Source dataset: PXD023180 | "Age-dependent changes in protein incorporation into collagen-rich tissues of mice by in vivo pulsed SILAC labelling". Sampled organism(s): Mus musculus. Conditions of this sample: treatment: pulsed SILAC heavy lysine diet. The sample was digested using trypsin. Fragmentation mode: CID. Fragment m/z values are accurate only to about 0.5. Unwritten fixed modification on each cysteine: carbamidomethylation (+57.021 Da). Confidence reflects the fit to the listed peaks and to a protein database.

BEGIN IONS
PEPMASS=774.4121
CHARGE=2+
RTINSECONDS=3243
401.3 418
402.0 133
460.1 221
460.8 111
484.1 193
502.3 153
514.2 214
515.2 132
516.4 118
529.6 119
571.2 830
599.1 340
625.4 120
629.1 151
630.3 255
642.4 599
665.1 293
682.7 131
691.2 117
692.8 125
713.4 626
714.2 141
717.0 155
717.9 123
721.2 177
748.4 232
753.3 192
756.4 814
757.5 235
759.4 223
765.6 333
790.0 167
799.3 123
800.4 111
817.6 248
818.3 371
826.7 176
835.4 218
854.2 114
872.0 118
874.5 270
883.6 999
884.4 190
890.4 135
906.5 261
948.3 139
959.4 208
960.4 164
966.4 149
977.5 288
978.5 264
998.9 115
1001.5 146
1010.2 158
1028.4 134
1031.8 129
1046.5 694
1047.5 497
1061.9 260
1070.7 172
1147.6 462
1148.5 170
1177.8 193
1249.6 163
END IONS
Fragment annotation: {"401.3": "y3 +FTK(+6)", "514.2": "y4 +L", "571.2": "y5 +G", "642.4": "y6 +A", "713.4": "y7 +A", "883.6": "y9 +GL", "1046.5": "y10 +Y", "1147.6": "y11 +T", "502.3": "b5", "835.4": "b8 +YGL", "906.5": "b9 +A", "977.5": "b10 +A", "818.3": "b8-NH3", "959.4": "b10-H2O", "765.6": "p-H2O(2+)", "714.2": "y7 M+1", "884.4": "y9 M+1", "1047.5": "y10 M+1", "1148.5": "y11 M+1"}
Leading candidate: ANNTTYGLAAGLFTK(+6) - secure
Formula: C63[13C]6H108N18O22; Theoretical neutral mass: 1546.8087 Da; Precursor error: +0.6 ppm; Explained intensity: 48%; Protein: Aldehyde dehydrogenase 1A1 (Aldh1a1, P24549); Precursor neutral mass: 1546.810 Da; Residues the ladder does not order: A1-T4, G7-L8, F13-K15